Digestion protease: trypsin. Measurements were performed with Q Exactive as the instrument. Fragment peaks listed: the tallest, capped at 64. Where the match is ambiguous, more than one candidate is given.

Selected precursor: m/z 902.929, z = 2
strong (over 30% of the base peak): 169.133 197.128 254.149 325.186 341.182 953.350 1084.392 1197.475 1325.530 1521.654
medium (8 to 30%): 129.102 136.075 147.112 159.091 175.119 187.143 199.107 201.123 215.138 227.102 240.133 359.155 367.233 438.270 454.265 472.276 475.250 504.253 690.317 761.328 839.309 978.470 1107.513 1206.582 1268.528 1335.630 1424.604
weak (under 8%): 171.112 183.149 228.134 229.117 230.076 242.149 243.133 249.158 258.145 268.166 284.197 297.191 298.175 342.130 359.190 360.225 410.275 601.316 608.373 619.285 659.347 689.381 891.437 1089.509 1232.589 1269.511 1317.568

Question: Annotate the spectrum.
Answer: 169.133 int PV-CO; 171.112 b2; 175.119 y1; 197.128 int PV; 228.134 int VGA; 230.076 int DN; 242.149 int GAI; 254.149 int PVG; 268.166 int GLP; 284.197 b3; 325.186 int PVGA; 367.233 int GLPV; 438.270 int PVGAI; 504.253 y5; 608.373 b7; 619.285 y6; 690.317 y7; 761.328 y15++; 839.309 y8; 953.350 y9; 1084.392 y10; 1197.475 y11; 1268.528 y12; 1325.530 y13; 1424.604 y14; 1521.654 y15

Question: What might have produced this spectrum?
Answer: LGLPVGAIMNC(+45.99)ADNSGAR
Estimated confidence: almost certain
Close rivals: none found

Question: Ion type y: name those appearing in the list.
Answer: y1, y5, y6, y7, y8, y9, y10, y11, y12, y13, y14 and y15.

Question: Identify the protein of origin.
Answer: Large ribosomal subunit protein uL14A (RPL23A, P0CX41), residues 15 to 32.

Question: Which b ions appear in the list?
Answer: b2, b3 and b7.

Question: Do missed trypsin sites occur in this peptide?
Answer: It has none.